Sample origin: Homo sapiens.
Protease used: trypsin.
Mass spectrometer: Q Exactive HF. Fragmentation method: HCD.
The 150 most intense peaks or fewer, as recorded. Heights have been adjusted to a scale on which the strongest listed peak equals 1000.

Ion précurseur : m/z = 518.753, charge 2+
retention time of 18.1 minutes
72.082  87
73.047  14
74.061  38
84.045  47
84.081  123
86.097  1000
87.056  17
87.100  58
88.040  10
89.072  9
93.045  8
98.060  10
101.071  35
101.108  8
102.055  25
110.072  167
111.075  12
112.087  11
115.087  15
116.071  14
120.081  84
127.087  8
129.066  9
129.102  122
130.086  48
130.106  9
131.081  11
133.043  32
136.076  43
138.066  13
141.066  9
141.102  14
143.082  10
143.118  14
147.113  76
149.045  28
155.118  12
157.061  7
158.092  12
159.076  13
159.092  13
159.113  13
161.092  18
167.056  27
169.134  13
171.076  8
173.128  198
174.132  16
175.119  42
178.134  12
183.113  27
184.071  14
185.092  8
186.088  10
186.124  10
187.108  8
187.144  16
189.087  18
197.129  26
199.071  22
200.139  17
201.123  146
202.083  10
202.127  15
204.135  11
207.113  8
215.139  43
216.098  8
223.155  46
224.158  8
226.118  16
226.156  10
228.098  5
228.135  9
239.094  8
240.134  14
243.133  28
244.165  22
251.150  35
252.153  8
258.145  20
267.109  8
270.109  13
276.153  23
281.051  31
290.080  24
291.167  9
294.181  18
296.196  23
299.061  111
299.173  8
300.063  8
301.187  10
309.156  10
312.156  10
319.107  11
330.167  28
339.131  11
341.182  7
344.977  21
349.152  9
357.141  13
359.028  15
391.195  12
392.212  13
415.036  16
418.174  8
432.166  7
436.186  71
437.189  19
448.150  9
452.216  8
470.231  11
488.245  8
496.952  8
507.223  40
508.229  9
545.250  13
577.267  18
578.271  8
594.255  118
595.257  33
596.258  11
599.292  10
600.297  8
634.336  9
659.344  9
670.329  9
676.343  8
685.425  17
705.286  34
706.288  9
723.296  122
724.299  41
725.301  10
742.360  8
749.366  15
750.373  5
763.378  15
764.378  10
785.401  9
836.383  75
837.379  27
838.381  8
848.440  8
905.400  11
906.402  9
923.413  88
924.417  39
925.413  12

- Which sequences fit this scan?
  ISIESAC(+57.02)EK
Certainty: very high, 99%

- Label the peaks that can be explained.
  84.045 → imm E-H2O
84.081 → imm K-NH3
86.097 → imm L/I
87.100 → imm L/I isotope
101.108 → imm K
102.055 → imm E
129.102 → y1-H2O+
130.086 → y1-NH3+
130.106 → y1-H2O+ isotope
131.081 → int. SA-CO
133.043 → imm C(cam)
141.066 → int. SA-H2O
147.113 → y1+
159.076 → int. SA
173.128 → a2+
174.132 → a2+ isotope
183.113 → b2-H2O+
201.123 → b2+
202.127 → b2+ isotope
215.139 → int. IE-CO
243.133 → int. IE
258.145 → y2-H2O+
276.153 → y2+
290.080 → int. C(+57.02)E
296.196 → b3-H2O+
312.156 → int. SIE-H2O
319.107 → int. SAC(+57.02)
330.167 → int. SIE
418.174 → y3-H2O+
436.186 → y3+
437.189 → y3+ isotope
448.150 → int. ESAC(+57.02)
507.223 → y4+
508.229 → y4+ isotope
594.255 → y5+
595.257 → y5+ isotope
596.258 → y5+ 2nd isotope
705.286 → y6-H2O+
706.288 → y6-H2O+ isotope
723.296 → y6+
724.299 → y6+ isotope
725.301 → y6+ 2nd isotope
836.383 → y7+
837.379 → y7+ isotope
838.381 → y7+ 2nd isotope
905.400 → y8-H2O+
906.402 → y8-H2O+ isotope
923.413 → y8+
924.417 → y8+ isotope
925.413 → y8+ 2nd isotope

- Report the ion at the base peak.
  The ion observed at m/z 86.097 is imm L/I. It represents the immonium ion of leucine or isoleucine.

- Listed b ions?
  b2.